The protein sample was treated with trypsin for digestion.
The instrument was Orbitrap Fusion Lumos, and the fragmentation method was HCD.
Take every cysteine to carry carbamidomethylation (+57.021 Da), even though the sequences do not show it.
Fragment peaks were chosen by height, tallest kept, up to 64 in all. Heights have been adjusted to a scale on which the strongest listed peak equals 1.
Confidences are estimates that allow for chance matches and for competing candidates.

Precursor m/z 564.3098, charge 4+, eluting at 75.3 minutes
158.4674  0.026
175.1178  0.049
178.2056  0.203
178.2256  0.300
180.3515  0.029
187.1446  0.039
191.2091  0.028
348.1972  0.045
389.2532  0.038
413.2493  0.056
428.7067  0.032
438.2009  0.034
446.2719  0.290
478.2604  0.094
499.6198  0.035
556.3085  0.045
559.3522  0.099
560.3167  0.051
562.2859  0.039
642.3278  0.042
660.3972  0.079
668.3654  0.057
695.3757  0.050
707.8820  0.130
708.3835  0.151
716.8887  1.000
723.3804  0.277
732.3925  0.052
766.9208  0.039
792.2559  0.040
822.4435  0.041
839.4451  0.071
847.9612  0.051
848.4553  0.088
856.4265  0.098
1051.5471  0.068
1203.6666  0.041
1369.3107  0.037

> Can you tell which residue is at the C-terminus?
It is arginine (R).

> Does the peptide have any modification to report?
Yes. On the peptide: a diglycine remnant of ubiquitin on K2.

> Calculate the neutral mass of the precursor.
First m/z − 1.00728, then × 4: 2253.210 Da.

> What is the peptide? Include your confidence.
GK(+114.04)LFYVPQRPYMTLGTLR
Match probability: 0.99

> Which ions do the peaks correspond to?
{"y1": 175.1178, "y3": 389.2532, "b3": 413.2493, "y4": 446.2719, "y12 3+": 478.2604, "y5": 559.3522, "b4": 560.3167, "y6": 660.3972, "y11 2+": 668.3654, "y12-H2O 2+": 707.8820, "y12-NH3 2+": 708.3835, "y12 2+": 716.8887, "b5": 723.3804, "b11 2+": 732.3925, "b6": 822.4435, "b13-H2O 2+": 839.4451, "y14 2+": 847.9612, "y14 2+ M+1": 848.4553, "y9": 1051.5471, "b9": 1203.6666}

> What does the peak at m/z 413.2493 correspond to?
The ion b3 gives the peak at m/z 413.2493; it corresponds to the first 3 residues (GKL), charge 1+.

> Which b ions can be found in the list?
b3, b4, b5, b6, b9 and b11.